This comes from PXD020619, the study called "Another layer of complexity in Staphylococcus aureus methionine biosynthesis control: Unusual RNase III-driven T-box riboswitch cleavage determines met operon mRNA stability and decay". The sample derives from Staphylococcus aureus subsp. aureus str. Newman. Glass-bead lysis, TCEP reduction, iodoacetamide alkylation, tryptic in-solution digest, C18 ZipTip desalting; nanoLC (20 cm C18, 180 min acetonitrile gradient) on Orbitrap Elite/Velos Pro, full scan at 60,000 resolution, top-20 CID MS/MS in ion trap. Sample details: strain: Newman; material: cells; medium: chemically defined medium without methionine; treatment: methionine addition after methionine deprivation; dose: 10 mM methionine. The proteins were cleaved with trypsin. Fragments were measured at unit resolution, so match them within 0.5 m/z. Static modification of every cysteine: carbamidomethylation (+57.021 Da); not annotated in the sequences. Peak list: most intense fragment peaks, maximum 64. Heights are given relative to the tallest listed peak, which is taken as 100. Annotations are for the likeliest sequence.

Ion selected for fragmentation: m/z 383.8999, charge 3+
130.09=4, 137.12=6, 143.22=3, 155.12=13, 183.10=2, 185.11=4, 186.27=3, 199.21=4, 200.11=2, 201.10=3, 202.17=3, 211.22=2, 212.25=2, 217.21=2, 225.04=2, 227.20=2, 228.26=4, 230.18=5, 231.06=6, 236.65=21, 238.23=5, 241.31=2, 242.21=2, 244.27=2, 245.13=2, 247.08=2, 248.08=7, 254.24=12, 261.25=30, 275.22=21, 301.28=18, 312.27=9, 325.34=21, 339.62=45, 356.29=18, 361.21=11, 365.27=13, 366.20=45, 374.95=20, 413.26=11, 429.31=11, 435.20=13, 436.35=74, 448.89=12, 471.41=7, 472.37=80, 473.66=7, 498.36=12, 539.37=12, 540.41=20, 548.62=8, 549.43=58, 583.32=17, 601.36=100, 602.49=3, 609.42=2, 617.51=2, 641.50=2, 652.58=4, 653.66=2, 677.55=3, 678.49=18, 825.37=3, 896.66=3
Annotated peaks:
y1 155.12
y2 254.24
y3 325.34
y4 472.37
y4++ 236.65
y5 601.36
y5++ 301.28
b3 365.27
b4 436.35
b5 549.43
b5++ 275.22
b6 678.49
b6++ 339.62
b7++ 413.26
b8 896.66
b8++ 448.89
b9++ or y9-H2O++ 498.36
y5 isotope 602.49
What it could be:
- K(+8)IDAIEFAVK(+8), secure, 99%
Chemical formula: C41[13C]12H88N8[15N]4O15 | Intensity explained: 62% | Bonds covered: 7 of 9 | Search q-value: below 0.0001 | From protein: Putative pyruvate, phosphate dikinase regulatory protein (NWMN_1466, A6QHA6) | Protein positions: 123-132 | Protein's organism: Staphylococcus aureus | Order taken from the database: K1-D3